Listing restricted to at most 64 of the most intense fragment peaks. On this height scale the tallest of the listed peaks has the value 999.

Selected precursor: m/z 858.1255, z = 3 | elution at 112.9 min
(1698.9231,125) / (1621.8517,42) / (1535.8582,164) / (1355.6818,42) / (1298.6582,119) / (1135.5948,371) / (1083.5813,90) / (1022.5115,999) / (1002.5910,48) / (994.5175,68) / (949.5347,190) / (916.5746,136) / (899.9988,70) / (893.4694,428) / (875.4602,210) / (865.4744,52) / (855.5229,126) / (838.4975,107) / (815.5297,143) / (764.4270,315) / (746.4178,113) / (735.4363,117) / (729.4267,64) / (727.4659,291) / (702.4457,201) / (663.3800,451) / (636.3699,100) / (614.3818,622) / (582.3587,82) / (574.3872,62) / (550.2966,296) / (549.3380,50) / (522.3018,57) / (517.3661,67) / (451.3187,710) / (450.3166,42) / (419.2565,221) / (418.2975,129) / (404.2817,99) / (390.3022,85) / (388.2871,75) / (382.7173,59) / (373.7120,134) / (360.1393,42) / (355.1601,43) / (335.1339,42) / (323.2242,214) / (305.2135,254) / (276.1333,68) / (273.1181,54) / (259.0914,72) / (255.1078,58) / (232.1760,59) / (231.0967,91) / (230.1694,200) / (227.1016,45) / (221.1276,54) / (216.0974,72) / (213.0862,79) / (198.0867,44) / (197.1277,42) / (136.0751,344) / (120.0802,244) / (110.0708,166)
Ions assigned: {"451.3187": "y1", "614.3818": "y2", "727.4659": "y3", "855.5229": "y4", "1002.5910": "y5", "419.2565": "b1", "550.2966": "b2", "663.3800": "b3", "764.4270": "b4", "893.4694": "b5", "1022.5115": "b6", "1135.5948": "b7", "1298.6582": "b8", "1355.6818": "b9", "838.4975": "y4-NH3", "746.4178": "b4-H2O", "875.4602": "b5-H2O", "522.3018": "a2", "865.4744": "a5", "994.5175": "a6", "198.0867": "internal NT-H2O", "213.0862": "internal TE-H2O", "216.0974": "internal NT", "231.0967": "internal TE", "255.1078": "internal GNT-H2O", "259.0914": "internal EE", "273.1181": "internal GNT", "276.1333": "internal FQ", "335.1339": "internal YGN", "360.1393": "internal TEE", "120.0802": "imm(F)", "136.0751": "imm(Y)", "305.2135": "cleaved tag"}
First choice: (+304.21)-NMLTEELYGNTFQLYK(+304.21), probability 0.99
Elemental formula: C105[13C]14H184N22[15N]4O34S | Share of listed intensity explained: 69% | Bond coverage: 14 of 15 | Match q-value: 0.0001 | Measured neutral mass: 2571.355 Da | Residues the ladder does not order: N10-T11

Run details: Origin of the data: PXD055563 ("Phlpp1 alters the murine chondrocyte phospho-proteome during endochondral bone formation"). The biological source of the sample is Mus musculus. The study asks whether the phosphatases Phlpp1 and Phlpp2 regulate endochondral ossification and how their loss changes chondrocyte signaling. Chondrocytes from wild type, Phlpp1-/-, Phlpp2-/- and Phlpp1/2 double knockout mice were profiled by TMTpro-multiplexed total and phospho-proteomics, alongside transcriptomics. For digestion, trypsin was used. Instrument | Orbitrap Fusion Lumos.